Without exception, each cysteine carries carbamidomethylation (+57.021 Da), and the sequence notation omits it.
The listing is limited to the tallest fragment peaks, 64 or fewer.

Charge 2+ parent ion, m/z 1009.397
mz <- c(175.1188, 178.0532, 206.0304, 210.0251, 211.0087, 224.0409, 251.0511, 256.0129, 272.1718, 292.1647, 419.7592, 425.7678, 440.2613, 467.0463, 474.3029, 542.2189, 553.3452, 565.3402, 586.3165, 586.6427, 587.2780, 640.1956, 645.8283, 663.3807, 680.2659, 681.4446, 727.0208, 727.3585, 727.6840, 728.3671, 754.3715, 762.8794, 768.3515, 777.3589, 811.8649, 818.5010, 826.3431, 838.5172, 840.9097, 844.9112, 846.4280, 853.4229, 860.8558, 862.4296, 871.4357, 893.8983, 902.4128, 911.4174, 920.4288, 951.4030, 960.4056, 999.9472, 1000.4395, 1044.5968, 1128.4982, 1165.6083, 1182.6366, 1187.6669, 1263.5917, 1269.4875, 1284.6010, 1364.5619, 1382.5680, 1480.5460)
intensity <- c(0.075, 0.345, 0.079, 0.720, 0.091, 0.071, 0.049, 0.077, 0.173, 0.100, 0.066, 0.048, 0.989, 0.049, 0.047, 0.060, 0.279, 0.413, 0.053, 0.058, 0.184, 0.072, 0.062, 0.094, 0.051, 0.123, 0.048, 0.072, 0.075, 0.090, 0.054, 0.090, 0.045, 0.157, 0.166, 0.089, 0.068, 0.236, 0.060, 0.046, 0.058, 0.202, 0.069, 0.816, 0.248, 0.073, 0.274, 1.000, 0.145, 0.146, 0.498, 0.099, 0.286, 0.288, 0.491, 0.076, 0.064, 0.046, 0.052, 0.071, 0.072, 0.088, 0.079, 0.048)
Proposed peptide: AQS[+79.9663]GTDS[+79.9663]S[+79.9663]PEHKIPAPR
Confidence: 0.95
Mods: phosphorylation on S3, phosphorylation on S7 and phosphorylation on S8 | Backbone bonds with an ion: 9 of 16 | Species: Mus musculus | Measured neutral mass: 2016.779 Da
Fragment assignments:
y1: 175.1188
y2: 272.1718
y4: 440.2613
y5: 553.3452
y6: 681.4446
y7: 818.5010
y9: 1044.5968
y14^2+: 826.3431
b6: 640.1956
y14-H3PO4^2+: 777.3589
y15-H3PO4^2+: 860.8558
b6-H3PO4: 542.2189
b13-H3PO4: 1480.5460
precursor-H3PO4^2+: 960.4056

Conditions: Sample: Mus musculus. Conditions of this sample: strain: E14TG2a embryonic stem cells; material: nuclear extract; genotype: control (no tagged E2F6); treatment: anti-HA immunoprecipitation. The spectra were recorded on Q Exactive Plus.